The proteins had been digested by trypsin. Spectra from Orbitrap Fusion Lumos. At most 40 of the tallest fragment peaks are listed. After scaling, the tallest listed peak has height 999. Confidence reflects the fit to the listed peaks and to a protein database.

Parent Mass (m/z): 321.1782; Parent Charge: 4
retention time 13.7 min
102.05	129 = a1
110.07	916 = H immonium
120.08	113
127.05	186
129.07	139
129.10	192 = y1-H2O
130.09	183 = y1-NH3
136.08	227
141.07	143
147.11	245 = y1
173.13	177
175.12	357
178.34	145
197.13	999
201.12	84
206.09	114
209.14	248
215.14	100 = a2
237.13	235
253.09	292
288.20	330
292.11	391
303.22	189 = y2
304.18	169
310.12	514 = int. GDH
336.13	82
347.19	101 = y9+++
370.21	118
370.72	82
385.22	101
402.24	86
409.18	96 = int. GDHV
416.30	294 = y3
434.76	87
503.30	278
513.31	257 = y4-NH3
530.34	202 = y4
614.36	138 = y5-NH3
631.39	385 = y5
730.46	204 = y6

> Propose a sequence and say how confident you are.
1. ELGDHVTNLRK	0.99

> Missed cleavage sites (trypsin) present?
1 missed, following R10.

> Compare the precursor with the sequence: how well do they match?
Taking 321.1782 as the calculated m/z, the error equals 0.0 ppm.